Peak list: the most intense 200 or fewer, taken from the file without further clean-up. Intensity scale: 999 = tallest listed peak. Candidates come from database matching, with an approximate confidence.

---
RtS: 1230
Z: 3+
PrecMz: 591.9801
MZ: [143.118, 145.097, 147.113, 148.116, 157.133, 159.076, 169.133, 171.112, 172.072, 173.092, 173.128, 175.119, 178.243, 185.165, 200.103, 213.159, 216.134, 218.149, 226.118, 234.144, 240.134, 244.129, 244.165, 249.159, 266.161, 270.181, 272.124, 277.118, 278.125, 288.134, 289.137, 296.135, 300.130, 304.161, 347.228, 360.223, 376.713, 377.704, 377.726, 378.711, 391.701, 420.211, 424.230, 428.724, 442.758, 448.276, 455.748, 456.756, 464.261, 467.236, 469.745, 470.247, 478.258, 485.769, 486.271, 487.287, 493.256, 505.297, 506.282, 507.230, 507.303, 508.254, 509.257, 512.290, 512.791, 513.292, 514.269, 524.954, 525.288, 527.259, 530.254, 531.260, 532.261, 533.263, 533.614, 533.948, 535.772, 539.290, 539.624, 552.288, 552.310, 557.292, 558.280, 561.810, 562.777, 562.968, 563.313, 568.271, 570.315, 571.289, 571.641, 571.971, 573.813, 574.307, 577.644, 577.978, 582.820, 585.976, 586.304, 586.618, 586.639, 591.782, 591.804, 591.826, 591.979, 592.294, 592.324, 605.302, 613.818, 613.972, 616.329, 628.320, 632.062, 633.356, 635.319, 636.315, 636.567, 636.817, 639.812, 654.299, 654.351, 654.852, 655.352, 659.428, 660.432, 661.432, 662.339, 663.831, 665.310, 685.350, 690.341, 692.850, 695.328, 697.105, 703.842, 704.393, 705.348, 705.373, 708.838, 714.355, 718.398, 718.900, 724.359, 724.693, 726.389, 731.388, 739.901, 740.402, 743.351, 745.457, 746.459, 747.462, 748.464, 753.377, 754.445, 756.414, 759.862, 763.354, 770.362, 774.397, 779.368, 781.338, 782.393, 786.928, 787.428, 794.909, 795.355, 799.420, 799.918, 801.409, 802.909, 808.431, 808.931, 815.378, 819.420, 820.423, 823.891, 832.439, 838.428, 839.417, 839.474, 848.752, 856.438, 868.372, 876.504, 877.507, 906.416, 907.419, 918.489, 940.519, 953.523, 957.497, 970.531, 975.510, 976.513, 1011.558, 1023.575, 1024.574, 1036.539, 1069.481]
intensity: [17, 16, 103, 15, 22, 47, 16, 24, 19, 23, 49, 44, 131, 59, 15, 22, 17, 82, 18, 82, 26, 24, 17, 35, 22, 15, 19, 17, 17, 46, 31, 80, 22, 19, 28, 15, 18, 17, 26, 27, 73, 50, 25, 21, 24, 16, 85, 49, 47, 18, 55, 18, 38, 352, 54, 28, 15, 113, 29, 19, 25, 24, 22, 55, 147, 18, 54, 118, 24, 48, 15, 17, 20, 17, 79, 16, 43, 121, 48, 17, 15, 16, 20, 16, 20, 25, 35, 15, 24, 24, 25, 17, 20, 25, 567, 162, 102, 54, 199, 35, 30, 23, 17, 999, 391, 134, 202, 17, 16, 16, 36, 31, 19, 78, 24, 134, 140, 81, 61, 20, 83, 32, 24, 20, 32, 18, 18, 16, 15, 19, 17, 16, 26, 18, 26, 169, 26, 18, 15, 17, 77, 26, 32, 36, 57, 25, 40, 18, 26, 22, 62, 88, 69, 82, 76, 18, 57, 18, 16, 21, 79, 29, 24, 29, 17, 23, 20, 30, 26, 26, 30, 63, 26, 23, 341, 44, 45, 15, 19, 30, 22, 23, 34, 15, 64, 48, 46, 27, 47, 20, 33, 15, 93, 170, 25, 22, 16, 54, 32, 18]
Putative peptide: SAHKGFK[Carbamyl]GVDAQGTLSK (very likely, 85%) or something unlisted (long shot, 15%)
PTMs: carbamylation on K7; Elemental formula: C76H124N24O25; Share of listed intensity explained: 31%; Protein match: Myelin basic protein (MBP, P02686); Position in protein: 270-286
Peak assignments:
147.113  y1
148.116  y1 M+1
159.076  b2
216.134  y2-H2O
234.144  y2
272.124  int GVD
278.125  b3-H2O
296.135  b3
347.228  y3
391.701  b7-NH3++
420.211  b8-NH3++
424.230  b4
428.724  b8++
448.276  y4
469.745  b9-NH3++
470.247  int HKGF
478.258  b9++
487.287  y5-H2O
505.297  y5
527.259  b10-NH3++
535.772  b10++
539.290  y15+++
539.624  y15+++ M+1
562.777  b11-NH3++
562.968  y16+++
571.289  b11++
573.813  y11++
585.976  precursor-H2O+++
586.304  precursor-NH3+++
586.639  precursor-NH3+++ M+1
591.979  precursor+++
616.329  y6-NH3
628.320  b6
633.356  y6
635.319  b12++
663.831  b13++
704.393  y7
705.348  b14-H2O++
714.355  b14++
731.388  y14-NH3++
739.901  y14++
740.402  y14++ M+1
782.393  b7-NH3
799.420  b7
801.409  y8-H2O
808.431  y15++
808.931  y15++ M+1
819.420  y8
820.423  y8 M+1
838.428  b8-H2O
839.417  b8-NH3
856.438  b8
918.489  y9
957.497  y10-H2O
975.510  y10
976.513  y10 M+1

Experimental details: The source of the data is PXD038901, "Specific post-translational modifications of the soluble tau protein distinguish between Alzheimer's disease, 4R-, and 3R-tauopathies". Origin (species): Homo sapiens. Sample details: material: post mortem brain cortex. Proteolysis was carried out with trypsin. Tandem mass spectra were obtained on Orbitrap Fusion Lumos by means of HCD fragmentation.